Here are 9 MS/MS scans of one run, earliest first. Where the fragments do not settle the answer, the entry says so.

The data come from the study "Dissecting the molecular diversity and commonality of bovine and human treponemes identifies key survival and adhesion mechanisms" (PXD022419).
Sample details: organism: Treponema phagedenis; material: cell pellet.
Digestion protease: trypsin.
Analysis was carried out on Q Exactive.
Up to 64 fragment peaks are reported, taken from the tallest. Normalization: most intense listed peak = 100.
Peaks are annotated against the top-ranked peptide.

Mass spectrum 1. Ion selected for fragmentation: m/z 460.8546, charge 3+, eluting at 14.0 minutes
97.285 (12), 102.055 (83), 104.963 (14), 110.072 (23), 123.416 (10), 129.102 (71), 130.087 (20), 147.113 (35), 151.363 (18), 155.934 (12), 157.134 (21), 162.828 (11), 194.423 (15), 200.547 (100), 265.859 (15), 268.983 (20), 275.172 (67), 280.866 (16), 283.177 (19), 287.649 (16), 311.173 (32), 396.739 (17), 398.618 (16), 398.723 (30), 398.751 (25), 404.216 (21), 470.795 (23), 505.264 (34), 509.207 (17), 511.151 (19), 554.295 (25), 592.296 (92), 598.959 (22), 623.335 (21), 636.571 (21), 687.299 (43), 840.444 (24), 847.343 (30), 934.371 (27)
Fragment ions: 687.299 -> y6, 847.343 -> y7, 934.371 -> y8, 102.055 -> imm(E), 110.072 -> imm(H)
Ranking:
- IEGM(+15.99)SC(+57.02)GHC(+57.02)SAR	0.90
Explained intensity: 18% | Bond coverage: 3 of 11 | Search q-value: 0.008

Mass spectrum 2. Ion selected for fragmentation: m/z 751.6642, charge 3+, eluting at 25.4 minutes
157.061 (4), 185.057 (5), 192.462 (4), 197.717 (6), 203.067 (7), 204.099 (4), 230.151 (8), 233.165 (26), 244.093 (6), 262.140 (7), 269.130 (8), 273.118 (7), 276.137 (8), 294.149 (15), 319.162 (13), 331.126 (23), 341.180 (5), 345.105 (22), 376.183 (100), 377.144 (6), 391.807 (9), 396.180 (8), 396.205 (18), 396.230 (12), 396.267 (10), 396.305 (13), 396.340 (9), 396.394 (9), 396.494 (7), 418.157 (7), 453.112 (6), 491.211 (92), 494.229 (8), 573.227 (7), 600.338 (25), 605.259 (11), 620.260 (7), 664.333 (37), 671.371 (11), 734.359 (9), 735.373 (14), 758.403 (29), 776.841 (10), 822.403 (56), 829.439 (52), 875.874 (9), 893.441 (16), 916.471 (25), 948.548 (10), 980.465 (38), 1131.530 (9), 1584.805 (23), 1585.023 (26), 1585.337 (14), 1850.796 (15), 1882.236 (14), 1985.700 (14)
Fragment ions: 294.149 -> y2, 494.229 -> y4, 664.333 -> y6, 735.373 -> y7, 822.403 -> y8, 893.441 -> y9, 980.465 -> y10, 203.067 -> b2, 331.126 -> b3, 418.157 -> b4, 230.151 -> y2-CH4SO, 276.137 -> y2-H2O, 600.338 -> y6-CH4SO, 671.371 -> y7-CH4SO, 758.403 -> y8-CH4SO, 829.439 -> y9-CH4SO, 916.471 -> y10-CH4SO, 185.057 -> b2-H2O, 273.118 -> int QSG
Ranking:
- SDQSGQQGDQNQSASAGLAEM(+15.99)K	0.90
Explained intensity: 40% | Bond coverage: 10 of 21 | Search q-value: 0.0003

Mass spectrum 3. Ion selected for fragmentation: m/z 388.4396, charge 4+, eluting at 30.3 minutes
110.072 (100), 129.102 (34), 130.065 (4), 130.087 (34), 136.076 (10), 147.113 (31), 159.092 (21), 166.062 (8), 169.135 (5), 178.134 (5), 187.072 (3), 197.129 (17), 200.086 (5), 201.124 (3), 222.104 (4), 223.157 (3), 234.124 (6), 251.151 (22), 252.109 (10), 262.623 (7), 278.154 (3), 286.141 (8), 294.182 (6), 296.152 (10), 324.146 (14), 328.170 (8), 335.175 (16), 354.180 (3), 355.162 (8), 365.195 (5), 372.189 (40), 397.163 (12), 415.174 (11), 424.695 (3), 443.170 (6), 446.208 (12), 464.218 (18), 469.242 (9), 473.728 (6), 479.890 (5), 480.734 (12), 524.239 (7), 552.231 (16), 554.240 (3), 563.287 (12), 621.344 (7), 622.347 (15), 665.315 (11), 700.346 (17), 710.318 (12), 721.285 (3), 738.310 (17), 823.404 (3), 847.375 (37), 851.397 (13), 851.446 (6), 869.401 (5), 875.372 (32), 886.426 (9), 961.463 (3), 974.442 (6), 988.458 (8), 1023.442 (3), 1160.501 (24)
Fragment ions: 147.113 -> y1, 278.154 -> y2, 335.175 -> y3, 464.218 -> y4, 563.287 -> y5, 700.346 -> y6, 886.426 -> y7, 479.890 -> y11+++, 251.151 -> b2, 365.195 -> b3, 665.315 -> b5, 851.397 -> b6, 988.458 -> b7, 129.102 -> y1-H2O, 130.087 -> y1-NH3, 446.208 -> y4-H2O, 869.401 -> y7-NH3, 710.318 -> y11-H2O++, 223.157 -> a2, 823.404 -> a6, 187.072 -> int EG, 252.109 -> int HN, 286.141 -> int VEG, 296.152 -> int HW-CO, 324.146 -> int HW, 415.174 -> int HNY, 552.231 -> int HNYH, 110.072 -> imm(H), 136.076 -> imm(Y), 159.092 -> imm(W)
Ranking:
- LHNYHWHVEGMK	0.99
Explained intensity: 58% | Bond coverage: 10 of 11 | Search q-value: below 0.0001

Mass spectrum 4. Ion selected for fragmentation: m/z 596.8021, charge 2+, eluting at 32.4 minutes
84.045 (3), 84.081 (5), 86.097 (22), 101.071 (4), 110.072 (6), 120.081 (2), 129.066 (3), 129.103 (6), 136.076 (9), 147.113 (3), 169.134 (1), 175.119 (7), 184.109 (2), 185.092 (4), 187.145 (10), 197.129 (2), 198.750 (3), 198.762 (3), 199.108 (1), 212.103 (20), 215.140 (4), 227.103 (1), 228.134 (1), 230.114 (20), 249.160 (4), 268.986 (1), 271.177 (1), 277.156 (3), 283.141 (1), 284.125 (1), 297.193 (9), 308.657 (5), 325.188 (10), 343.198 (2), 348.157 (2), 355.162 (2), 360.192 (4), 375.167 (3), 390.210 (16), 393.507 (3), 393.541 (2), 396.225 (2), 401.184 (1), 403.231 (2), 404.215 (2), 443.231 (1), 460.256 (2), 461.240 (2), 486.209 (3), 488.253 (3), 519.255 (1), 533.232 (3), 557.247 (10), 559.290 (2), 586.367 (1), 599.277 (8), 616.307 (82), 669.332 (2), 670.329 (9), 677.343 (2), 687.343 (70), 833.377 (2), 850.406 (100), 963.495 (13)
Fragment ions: 175.119 -> y1, 390.210 -> y4, 519.255 -> y5, 616.307 -> y6, 308.657 -> y6++, 687.343 -> y7, 850.406 -> y8, 963.495 -> y9, 129.066 -> b2, 230.114 -> b3, 343.198 -> b4, 599.277 -> y6-NH3, 669.332 -> y7-H2O, 833.377 -> y8-NH3, 212.103 -> b3-H2O, 325.188 -> b4-H2O, 488.253 -> b5-H2O, 559.290 -> b6-H2O, 101.071 -> a2, 187.145 -> int TL-CO, 197.129 -> int TL-H2O, 199.108 -> int PE-CO, 215.140 -> int TL, 227.103 -> int PE, 249.160 -> int LY-CO, 277.156 -> int LY, 284.125 -> int PEG, 355.162 -> int APEG, 84.045 -> imm(E-H2O), 86.097 -> imm(L/I), 136.076 -> imm(Y)
Ranking:
- GATLYAPEGASR	0.99
Explained intensity: 81% | Bond coverage: 8 of 11 | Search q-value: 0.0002
Likely co-fragmented peptide: HAYNAIINSQATTAADK/3 at m/z 596.97, with 147.113 -> y1, 404.215 -> y4, 486.209 -> b4, 557.247 -> b5, 670.329 -> b6, 677.343 -> y7

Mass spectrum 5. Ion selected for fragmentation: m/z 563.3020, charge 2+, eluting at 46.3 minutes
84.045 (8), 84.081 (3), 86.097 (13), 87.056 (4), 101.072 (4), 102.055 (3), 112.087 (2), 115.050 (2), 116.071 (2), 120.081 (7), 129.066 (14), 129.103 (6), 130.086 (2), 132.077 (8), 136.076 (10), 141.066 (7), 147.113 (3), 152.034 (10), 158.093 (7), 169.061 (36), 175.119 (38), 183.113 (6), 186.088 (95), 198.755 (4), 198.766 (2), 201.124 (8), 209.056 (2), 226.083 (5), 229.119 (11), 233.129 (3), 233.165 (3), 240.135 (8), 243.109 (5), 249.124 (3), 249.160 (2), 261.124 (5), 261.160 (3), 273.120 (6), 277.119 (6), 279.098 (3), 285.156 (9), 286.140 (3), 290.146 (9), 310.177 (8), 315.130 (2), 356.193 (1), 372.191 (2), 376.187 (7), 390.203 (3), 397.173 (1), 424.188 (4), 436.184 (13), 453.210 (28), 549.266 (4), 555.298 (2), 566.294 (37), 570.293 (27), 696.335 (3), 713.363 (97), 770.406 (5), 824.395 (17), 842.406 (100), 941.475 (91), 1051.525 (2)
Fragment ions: 147.113 -> y1, 310.177 -> y2, 570.293 -> y4, 770.406 -> y6, 243.109 -> b2, 356.193 -> b3, 129.103 -> y1-H2O, 130.086 -> y1-NH3, 226.083 -> b2-NH3, 87.056 -> a1, 84.045 -> imm(Q-NH3), 84.081 -> imm(K-NH3), 86.097 -> imm(L/I), 101.072 -> imm(Q), 136.076 -> imm(Y)
Ranking:
- NQISIPYYK	0.90
Explained intensity: 12% | Bond coverage: 5 of 8 | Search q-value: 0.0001
Likely co-fragmented peptide: GQVEFLYDR/2 at m/z 563.78, with 175.119 -> y1, 186.088 -> b2, 285.156 -> b3, 290.146 -> y2, 453.210 -> y3, 566.294 -> y4, 713.363 -> y5, 842.406 -> y6, 941.475 -> y7

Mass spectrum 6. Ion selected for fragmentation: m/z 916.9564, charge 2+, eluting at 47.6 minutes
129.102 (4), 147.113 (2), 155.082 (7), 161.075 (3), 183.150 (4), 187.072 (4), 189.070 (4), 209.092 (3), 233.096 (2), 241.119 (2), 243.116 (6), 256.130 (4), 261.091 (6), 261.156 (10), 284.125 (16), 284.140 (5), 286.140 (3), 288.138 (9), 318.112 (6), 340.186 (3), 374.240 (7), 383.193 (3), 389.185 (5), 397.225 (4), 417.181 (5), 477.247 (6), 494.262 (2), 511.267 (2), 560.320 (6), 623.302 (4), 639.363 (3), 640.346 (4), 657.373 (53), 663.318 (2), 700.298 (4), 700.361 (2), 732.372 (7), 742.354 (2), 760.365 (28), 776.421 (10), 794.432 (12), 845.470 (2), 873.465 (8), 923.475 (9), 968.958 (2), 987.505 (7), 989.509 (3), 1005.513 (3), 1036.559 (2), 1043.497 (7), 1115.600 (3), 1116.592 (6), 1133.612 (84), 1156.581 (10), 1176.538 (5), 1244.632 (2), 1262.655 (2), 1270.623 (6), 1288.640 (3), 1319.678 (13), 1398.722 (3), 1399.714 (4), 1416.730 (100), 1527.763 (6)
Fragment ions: 147.113 -> y1, 261.156 -> y2, 374.240 -> y3, 560.320 -> y4, 657.373 -> y5, 794.432 -> y6, 923.475 -> y7, 1036.559 -> y8, 1133.612 -> y9, 1262.655 -> y10, 1319.678 -> y11, 1416.730 -> y12, 288.138 -> b3, 417.181 -> b4, 700.298 -> b7, 1176.538 -> b11, 640.346 -> y5-NH3, 1115.600 -> y9-H2O, 1116.592 -> y9-NH3, 1398.722 -> y12-H2O, 1399.714 -> y12-NH3, 700.361 -> y12-NH3++, 1527.763 -> y13-H2O, 129.102 -> a2, 389.185 -> a4, 155.082 -> int PG, 161.075 -> int GM-CO, 187.072 -> int GE, 189.070 -> int GM, 233.096 -> int ME-CO, 261.091 -> int ME, 284.125 -> int EPG, 284.140 -> int PW, 318.112 -> int GME, 340.186 -> int EPI, 397.225 -> int PWL, 477.247 -> int PIEH, 494.262 -> int PGEPI, 511.267 -> int PWLN, 623.302 -> int PGEPIE
Ranking:
- VGMEPGEPIEHPWLNK	0.99
Explained intensity: 77% | Bond coverage: 13 of 15 | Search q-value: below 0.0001

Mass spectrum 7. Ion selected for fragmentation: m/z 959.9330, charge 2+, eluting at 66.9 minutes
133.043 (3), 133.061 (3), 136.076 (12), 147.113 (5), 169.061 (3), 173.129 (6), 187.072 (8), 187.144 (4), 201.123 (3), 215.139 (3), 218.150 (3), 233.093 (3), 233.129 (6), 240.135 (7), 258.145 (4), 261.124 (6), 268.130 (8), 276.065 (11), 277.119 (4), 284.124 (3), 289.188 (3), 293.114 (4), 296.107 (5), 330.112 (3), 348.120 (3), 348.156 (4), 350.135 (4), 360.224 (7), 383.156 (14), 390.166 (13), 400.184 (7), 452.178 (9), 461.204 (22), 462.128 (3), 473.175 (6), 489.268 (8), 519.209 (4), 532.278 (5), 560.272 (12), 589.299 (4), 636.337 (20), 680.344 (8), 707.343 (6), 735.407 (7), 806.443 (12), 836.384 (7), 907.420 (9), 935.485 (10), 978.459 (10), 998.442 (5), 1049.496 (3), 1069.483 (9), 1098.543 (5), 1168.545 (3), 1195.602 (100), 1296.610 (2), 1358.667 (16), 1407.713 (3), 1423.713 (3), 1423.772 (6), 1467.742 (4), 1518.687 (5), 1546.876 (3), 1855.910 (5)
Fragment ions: 147.113 -> y1, 218.150 -> y2, 289.188 -> y3, 360.224 -> y4, 489.268 -> y5, 636.337 -> y6, 735.407 -> y7, 806.443 -> y8, 935.485 -> y9, 1098.543 -> y10, 1195.602 -> y11, 1358.667 -> y12, 1518.687 -> y13, 187.072 -> b2, 201.123 -> y2-NH3, 589.299 -> y11-H2O++, 169.061 -> b2-H2O, 268.130 -> b3-H2O, 383.156 -> b4-H2O, 258.145 -> a3, 233.129 -> int YP-CO, 261.124 -> int YP, 276.065 -> int DC(+57.02), 277.119 -> int FE, 293.114 -> int YE, 348.156 -> int FEA, 390.166 -> int PYE, 560.272 -> int PYEAV, 707.343 -> int PYEAVF, 133.043 -> imm(C(cam)), 136.076 -> imm(Y)
Ranking:
- EGVDC(+57.02)YPYEAVFEAAAK	0.99
Explained intensity: 64% | Bond coverage: 14 of 16 | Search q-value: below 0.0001
Likely co-fragmented peptide: TIMDYGAVAGASYTDEQK/2 at m/z 960.44, with 215.139 -> b2, 461.204 -> b4, 998.442 -> y9, 1069.483 -> y10, 1168.545 -> y11, 1296.610 -> y13

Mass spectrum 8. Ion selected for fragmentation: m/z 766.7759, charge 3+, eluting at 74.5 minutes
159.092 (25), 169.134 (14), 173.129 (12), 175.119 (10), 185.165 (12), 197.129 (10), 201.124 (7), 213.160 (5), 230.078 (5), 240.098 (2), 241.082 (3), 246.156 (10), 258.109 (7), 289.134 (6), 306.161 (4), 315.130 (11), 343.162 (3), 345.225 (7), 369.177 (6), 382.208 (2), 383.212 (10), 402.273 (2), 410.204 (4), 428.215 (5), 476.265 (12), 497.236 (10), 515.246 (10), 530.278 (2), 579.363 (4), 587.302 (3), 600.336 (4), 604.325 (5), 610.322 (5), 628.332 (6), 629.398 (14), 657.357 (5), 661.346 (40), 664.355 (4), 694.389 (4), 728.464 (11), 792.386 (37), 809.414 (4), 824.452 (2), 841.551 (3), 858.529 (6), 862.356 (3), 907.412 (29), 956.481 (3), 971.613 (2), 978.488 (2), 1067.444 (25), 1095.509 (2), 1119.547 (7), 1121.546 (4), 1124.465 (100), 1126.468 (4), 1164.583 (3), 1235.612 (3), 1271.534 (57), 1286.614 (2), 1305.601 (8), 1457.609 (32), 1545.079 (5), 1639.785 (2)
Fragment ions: 858.529 -> y8, 971.613 -> y9, 213.160 -> b2, 664.355 -> b11++, 185.165 -> a2
Ranking:
- VLDYIKPDFVHILIDGTIVK	0.60

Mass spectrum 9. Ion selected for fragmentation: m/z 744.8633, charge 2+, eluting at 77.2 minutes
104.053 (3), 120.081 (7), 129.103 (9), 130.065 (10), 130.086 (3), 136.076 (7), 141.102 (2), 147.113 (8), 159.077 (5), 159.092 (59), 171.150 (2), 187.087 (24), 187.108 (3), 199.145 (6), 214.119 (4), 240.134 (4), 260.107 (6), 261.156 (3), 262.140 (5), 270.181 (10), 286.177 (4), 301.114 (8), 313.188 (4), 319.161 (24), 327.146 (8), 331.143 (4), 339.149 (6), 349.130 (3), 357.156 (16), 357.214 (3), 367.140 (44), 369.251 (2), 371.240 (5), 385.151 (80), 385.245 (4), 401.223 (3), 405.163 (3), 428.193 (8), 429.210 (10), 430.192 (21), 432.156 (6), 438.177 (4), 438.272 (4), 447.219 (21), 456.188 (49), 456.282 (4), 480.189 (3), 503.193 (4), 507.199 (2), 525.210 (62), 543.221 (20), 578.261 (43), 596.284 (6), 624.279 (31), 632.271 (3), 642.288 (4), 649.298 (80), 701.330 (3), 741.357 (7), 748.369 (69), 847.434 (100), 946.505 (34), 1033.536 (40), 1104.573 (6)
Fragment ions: 147.113 -> y1, 262.140 -> y2, 319.161 -> y3, 447.219 -> y4, 578.261 -> y5, 649.298 -> y6, 748.369 -> y7, 847.434 -> y8, 946.505 -> y9, 1033.536 -> y10, 1104.573 -> y11, 385.151 -> b3, 456.188 -> b4, 543.221 -> b5, 642.288 -> b6, 741.357 -> b7, 129.103 -> y1-H2O, 130.086 -> y1-NH3, 429.210 -> y4-H2O, 430.192 -> y4-NH3, 632.271 -> y6-NH3, 367.140 -> b3-H2O, 438.177 -> b4-H2O, 525.210 -> b5-H2O, 624.279 -> b6-H2O, 357.156 -> a3, 428.193 -> a4, 159.077 -> int AS, 171.150 -> int VV-CO, 187.108 -> int SV, 199.145 -> int VV, 260.107 -> int MQ, 270.181 -> int VVA, 286.177 -> int SVV, 301.114 -> int QGD, 331.143 -> int AMQ, 357.214 -> int ASVV, 369.251 -> int VVVA, 385.245 -> int SVVV, 401.223 -> int VVAM, 432.156 -> int MQGD, 104.053 -> imm(M), 159.092 -> imm(W)
Ranking:
- (-17.03)-QSWASVVVAMQGDK	0.99
Explained intensity: 89% | Bond coverage: 11 of 13 | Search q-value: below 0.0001